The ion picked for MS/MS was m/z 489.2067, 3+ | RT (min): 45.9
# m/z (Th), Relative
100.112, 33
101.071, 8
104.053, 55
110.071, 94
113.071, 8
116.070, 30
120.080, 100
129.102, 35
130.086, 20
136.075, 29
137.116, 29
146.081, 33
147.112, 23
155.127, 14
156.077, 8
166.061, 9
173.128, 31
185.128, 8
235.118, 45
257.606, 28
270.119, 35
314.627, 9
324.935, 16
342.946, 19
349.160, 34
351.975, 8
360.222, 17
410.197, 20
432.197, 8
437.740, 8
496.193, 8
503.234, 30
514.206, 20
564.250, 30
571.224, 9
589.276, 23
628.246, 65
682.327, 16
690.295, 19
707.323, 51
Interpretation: PHNPGFGMGGPM(+15.99)HN (almost certain, 99%)
Elemental formula: C62H88N20O18S2
Explained intensity: 58%
Bonds covered: 8 of 13
Protein match: Interleukin enhancer-binding factor 3 (ILF3, Q12906)
Protein positions: 618-631
Measured neutral mass: 1464.598 Da
Order not fixed by the main ion series: P1-H2, P4-G5, F6-G7, P11-M12, H13-N14
Annotated peaks:
imm(F)	120.080
imm(H)	110.071
y6	628.246
imm(M)	104.053
b7	707.323
b2	235.118
y2	270.119
b3	349.160
b5	503.234
y6-CH4SO	564.250
y4^2	257.606
y4	514.206
b7-NH3	690.295
y6^2	314.627
y5	571.224
y4-H2O	496.193

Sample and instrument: Species: Homo sapiens. Experimental condition: material: cultured cells; method: SILAC triplex (light, medium, heavy), Q Exactive HCD DDA; mixed cell types: embryonic stem cells, embryonic stem cell-derived MSC, bone marrow-derived MSC; extract: chromatin-bound protein fraction; fraction: 10. Fragmentation was done with HCD.